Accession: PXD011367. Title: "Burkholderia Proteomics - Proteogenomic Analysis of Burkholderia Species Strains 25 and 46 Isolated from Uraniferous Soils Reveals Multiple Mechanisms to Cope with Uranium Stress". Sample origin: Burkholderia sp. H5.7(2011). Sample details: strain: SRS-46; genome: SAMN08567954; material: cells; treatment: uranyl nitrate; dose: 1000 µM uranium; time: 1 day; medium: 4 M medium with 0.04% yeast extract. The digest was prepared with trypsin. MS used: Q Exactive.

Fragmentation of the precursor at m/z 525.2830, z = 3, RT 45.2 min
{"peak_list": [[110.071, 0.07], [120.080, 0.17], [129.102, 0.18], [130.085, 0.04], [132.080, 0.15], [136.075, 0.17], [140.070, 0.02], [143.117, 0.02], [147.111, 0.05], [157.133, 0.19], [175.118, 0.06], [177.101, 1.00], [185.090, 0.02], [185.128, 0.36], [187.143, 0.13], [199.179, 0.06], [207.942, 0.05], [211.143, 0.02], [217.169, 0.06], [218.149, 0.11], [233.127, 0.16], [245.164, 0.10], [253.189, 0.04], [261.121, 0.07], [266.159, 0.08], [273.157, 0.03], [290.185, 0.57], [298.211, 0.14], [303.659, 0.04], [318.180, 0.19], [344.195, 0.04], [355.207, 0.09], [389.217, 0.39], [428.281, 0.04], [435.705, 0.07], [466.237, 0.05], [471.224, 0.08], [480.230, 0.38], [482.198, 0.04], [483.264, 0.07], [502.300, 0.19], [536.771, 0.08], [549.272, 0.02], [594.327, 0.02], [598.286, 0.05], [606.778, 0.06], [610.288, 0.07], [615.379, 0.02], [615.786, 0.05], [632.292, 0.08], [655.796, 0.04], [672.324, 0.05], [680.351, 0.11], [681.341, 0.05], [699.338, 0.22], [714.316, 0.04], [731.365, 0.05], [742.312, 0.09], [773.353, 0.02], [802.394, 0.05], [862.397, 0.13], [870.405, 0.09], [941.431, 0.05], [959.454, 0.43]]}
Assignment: [+57.0215]-FLALLPYTDQHKA, likely
Assigned peaks:
| m/z | ion |
|---|---|
| 218.15 | y2 |
| 355.21 | y3 |
| 483.26 | y4 |
| 598.29 | y5 |
| 699.34 | y6 |
| 862.40 | y7 |
| 959.45 | y8 |
| 480.23 | y8++ |
| 536.77 | y9++ |
| 318.18 | b2 |
| 389.22 | b3 |
| 502.30 | b4 |
| 615.38 | b5 |
| 466.24 | y4-NH3 |
| 471.22 | y8-H2O++ |
| 177.10 | a1 |
| 290.19 | a2 |
| 157.13 | int(LA-CO) |
| 185.13 | int(LA) |
| 211.14 | int(LP) |
| 233.13 | int(PY-CO) |
| 261.12 | int(PY) |
| 266.16 | int(HK) |
| 298.21 | int(LAL) |
| 482.20 | int(TDQH) |
| 742.31 | int(PYTDQH) |
| 110.07 | immonium H |
| 120.08 | immonium F |
| 136.08 | immonium Y |